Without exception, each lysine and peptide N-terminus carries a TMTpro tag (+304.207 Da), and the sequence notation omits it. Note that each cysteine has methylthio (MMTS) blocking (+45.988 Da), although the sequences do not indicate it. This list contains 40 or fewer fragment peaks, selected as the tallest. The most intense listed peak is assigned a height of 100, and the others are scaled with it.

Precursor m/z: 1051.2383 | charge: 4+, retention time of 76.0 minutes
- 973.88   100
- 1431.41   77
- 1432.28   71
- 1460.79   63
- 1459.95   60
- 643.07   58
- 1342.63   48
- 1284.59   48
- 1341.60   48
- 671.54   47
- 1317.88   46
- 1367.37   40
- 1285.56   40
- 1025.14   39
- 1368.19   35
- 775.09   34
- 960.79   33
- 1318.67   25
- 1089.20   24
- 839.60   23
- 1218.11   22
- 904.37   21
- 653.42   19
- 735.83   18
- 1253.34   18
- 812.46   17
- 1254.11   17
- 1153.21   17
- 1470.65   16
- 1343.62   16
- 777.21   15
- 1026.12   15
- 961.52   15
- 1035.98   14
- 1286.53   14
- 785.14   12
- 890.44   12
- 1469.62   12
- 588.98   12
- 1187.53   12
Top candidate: RQEEEEAEGWEELEQQEAEVQGPPEALEETGEGR, firm, 99%
Modified residues: only the fixed ones | Error: +1.7 ppm | Explained intensity: 65% | Organism: Homo sapiens | Observed mass: 4200.924 Da
Peak identities: 588.98 [b7++], 643.07 [y12++], 653.42 [b8++], 671.54 [y13++], 775.09 [b10++], 777.21 [y7+], 785.14 [y15++], 839.60 [b11++], 890.44 [y8+], 904.37 [b12++], 960.79 [b13++], 961.52 [y9+], 1025.14 [b14++], 1089.20 [b15++], 1153.21 [b16++], 1187.53 [y11+], 1253.34 [b18++], 1284.59 [y12+], 1285.56 [y12+ 13C], 1317.88 [b19++], 1341.60 [y13+], 1342.63 [y13+ 13C], 1367.37 [b20++], 1431.41 [b21++], 1459.95 [b22++], 1469.62 [y14+]

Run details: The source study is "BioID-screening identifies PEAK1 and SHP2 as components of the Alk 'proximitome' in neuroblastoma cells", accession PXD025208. Material from Homo sapiens was analysed. The study used BioID proximity labelling to identify proteins near the receptor tyrosine kinase ALK in neuroblastoma cells. Cells expressing inducible ALK-BirA* fusions were stimulated with ALKAL ligands with or without the ALK inhibitor lorlatinib. Biotinylated proteins were pulled down and quantified by TMT multiplexing. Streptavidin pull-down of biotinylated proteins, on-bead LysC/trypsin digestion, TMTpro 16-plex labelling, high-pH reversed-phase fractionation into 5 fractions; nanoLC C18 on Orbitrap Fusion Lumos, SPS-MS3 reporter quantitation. Recorded for this sample: strain: neuroblastoma cell line expressing inducible ALK-BirA*; material: cells; extract: streptavidin pull-down of biotinylated proteins. Protease for the digest: trypsin. Run on Orbitrap Fusion Lumos, fragmented with CID. Fragment m/z values are accurate only to about 0.5.